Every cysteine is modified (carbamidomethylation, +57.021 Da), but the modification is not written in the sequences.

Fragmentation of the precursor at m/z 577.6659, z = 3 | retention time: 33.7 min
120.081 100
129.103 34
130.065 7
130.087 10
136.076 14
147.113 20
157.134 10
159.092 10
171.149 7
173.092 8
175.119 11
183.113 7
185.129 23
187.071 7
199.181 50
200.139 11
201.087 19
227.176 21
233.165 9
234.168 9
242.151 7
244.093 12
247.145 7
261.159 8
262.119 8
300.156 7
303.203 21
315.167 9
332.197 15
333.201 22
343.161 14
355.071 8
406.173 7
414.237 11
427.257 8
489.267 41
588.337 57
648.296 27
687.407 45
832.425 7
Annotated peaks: y(1)+ at 147.113 | y(3)+ at 303.203 | y(5)+ at 489.267 | y(6)+ at 588.337 | y(7)+ at 687.407 | b(2)+ at 227.176 | b(4)+ at 427.257 | y(1)-H2O+ at 129.103 | y(1)-NH3+ at 130.087 | y(4)-H2O+ at 414.237 | a(2)+ at 199.181 | internal-IA-CO at 157.134 | internal-AE-CO at 173.092 | internal-IA at 185.129 | internal-GE at 187.071 | internal-AE at 201.087 | internal-GEG at 244.093 | internal-FN at 262.119 | internal-AEV at 300.156 | internal-VGEG at 343.161 | internal-SGFN at 406.173 | F immonium at 120.081
Top hit: LIAEVSGFNIVVGEGVK (probable, 90%)
Mods: none
Calculated mass: 1729.9614 Da
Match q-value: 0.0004
Protein match: Putative Type IV pili biogenesis protein PilQ (NITMOv2_1246, A0A0K2G9X9)
Residues: 253-269
Taxon: Nitrospira moscoviensis
Observed mass: 1729.976 Da

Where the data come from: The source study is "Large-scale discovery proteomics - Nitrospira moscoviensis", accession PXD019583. Taxon: Nitrospira moscoviensis. Sample details: strain: M-1; genome: NZ_CP011801.1; material: cells; medium: NOB mineral salts medium with nitrite; setting: membrane bioreactor, steady state; extract: membrane protein fraction (DDM solubilised). Proteins were proteolysed with trypsin. Acquired on Q Exactive.